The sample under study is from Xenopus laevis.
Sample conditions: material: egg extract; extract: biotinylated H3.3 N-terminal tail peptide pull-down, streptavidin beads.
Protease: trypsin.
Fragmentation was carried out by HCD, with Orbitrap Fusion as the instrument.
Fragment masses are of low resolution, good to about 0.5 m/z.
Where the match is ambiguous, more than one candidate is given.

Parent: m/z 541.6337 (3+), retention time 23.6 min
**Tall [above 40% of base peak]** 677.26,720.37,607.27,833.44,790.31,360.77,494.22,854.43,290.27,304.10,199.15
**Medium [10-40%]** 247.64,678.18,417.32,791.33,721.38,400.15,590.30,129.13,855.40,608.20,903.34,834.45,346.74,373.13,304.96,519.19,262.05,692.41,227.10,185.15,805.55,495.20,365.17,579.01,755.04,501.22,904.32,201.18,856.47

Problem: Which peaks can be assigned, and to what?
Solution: {"129.13": "y1-18", "247.64": "b4^2+", "262.05": "y2", "304.10": "b5^2+", "360.77": "b6^2+", "365.17": "b3", "373.13": "y3-17", "417.32": "b7^2+", "494.22": "b4", "495.20": "b4 iso1", "501.22": "y4-18", "519.19": "y4", "590.30": "y5 or b5-17", "607.27": "b5", "608.20": "b5 iso1", "677.26": "y6", "678.18": "y6 iso1", "692.41": "a6", "720.37": "b6", "721.38": "b6 iso1", "790.31": "y7", "791.33": "y7 iso1", "833.44": "b7", "834.45": "b7 iso1", "903.34": "y8", "904.32": "y8 iso1"}

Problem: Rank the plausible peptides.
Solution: ARHEILLISAEQDK [almost certain]

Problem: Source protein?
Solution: Vigilin (hdlbp.S, A0A1L8G4G8), residues 207 to 220 (other genes whose proteins hold it: 1).

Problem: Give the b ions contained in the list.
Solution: b3, b4, b5, b6 and b7.

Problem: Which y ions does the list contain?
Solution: y2, y4, y6, y7 and y8.

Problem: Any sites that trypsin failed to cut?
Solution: 1 missed: after R2.